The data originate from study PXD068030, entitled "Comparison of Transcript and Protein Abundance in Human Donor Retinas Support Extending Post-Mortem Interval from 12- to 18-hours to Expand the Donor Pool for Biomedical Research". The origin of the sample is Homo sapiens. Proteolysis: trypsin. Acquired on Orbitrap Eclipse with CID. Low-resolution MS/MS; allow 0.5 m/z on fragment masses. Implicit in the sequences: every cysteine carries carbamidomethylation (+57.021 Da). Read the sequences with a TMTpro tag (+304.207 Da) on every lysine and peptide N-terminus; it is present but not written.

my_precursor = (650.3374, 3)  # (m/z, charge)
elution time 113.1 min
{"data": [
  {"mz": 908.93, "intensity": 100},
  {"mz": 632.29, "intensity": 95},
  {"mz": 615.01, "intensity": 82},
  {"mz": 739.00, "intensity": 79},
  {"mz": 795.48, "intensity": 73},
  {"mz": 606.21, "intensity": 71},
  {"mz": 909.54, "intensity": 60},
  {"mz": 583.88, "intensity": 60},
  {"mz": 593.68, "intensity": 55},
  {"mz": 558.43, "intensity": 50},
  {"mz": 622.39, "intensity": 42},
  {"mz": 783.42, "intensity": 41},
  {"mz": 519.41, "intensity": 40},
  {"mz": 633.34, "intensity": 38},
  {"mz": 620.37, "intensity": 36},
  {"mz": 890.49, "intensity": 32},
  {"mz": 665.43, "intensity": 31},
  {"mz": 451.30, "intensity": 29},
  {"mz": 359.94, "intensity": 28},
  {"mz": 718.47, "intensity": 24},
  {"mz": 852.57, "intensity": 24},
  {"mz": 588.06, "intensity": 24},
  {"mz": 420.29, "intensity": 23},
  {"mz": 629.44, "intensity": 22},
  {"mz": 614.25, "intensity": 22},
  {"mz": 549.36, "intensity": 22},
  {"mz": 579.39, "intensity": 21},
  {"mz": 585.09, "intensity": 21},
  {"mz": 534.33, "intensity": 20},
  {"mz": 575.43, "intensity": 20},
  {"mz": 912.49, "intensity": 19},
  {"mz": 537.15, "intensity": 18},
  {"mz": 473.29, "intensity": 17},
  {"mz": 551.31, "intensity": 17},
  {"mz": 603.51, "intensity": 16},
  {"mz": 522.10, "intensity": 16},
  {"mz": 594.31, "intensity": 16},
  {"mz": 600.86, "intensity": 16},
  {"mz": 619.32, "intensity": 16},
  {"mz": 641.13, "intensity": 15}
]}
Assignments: y(4) (473.29), y(5) (620.37), y(6) (783.42), y(7) (912.49), b(2) (534.33), b(4) (718.47), b(4)²⁺ (359.94), b(6) (890.49), b(7)²⁺ (519.41), b(8)²⁺ (583.88), b(9)²⁺ (665.43), b(10)²⁺ (739.00), b(11)²⁺ (795.48), b(12)²⁺ (852.57), b(13)²⁺ (908.93), b(3)-H2O (629.44)
Possible identities:
  QTIAGDFEYFLNLN	90%
Mods: only the fixed ones
Formula: C84[13C]7H134N18[15N]2O27
Share of listed intensity explained: 44%
Backbone bonds with an ion: 10 of 13
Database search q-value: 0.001
Neutral mass: 1947.990 Da
Residues the ladder does not order: Q1-T2, I3-A4, G5-D6